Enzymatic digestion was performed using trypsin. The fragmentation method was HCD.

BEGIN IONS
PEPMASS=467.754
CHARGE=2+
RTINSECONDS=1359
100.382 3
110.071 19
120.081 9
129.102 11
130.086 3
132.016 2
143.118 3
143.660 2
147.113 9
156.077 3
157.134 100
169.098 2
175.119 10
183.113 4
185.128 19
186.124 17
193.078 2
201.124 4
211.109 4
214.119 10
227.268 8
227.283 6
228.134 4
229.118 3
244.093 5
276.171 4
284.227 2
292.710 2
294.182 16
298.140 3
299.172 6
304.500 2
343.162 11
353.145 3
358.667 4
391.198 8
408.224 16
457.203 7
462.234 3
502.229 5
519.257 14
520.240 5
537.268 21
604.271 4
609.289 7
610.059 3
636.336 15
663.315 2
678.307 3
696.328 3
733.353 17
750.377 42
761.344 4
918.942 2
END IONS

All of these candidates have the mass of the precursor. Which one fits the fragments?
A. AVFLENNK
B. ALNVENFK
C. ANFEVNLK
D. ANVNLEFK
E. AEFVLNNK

Answer B: ALNVENFK. Count of matched b and y ions: 1 for A, 8 for B, 1 for C, 2 for D and 2 for E.

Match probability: 99%
Ion assignments: imm F = 120.081 | y1-H2O = 129.102 | y1-NH3 = 130.086 | y1 = 147.113 | a2 = 157.134 | b2 = 185.128 | int NV-CO = 186.124 | int VE-CO = 201.124 | int VE-H2O = 211.109 | int NV = 214.119 | int LN = 228.134 | int VE = 229.118 | int EN = 244.093 | y2-H2O = 276.171 | y2 = 294.182 | b3 = 299.172 | int NVE = 343.162 | y3-NH3 = 391.198 | y3 = 408.224 | int NVEN = 457.203 | y4-H2O = 519.257 | y4-NH3 = 520.240 | y4 = 537.268 | y5 = 636.336 | y6-NH3 = 733.353 | y6 = 750.377